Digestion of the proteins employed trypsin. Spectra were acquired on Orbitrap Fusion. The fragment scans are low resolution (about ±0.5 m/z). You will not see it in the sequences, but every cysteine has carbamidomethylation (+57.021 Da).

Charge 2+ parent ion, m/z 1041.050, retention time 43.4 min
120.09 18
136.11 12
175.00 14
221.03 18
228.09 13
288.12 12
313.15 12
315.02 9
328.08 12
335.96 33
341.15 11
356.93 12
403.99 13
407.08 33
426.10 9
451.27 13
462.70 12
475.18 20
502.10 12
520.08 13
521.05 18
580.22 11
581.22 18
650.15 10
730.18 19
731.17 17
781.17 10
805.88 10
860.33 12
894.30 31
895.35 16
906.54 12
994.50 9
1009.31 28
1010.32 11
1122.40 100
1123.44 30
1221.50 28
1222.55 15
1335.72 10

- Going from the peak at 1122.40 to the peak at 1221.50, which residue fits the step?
  Observed difference: 99.10. Matching residue: valine (V). Residue mass: 99.07.

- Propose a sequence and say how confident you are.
  * GYDALLNLVLDNTVEYLR, 99%

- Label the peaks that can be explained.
  175.00: y1 | 221.03: b2 | 288.12: y2 | 335.96: b3 | 407.08: b4 | 451.27: y3 | 502.10: b5-H2O | 520.08: b5 | 580.22: y4 | 730.18: b7-NH3 | 860.33: b8 | 894.30: y7 | 895.35: y7 M+1 | 1009.31: y8 | 1010.32: y8 M+1 | 1122.40: y9 | 1123.44: y9 M+1 | 1221.50: y10 | 1222.55: y10 M+1

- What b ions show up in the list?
  b2, b3, b4, b5 and b8.

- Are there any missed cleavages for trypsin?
  None present.

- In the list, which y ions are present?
  y1, y2, y3, y4, y7, y8, y9 and y10.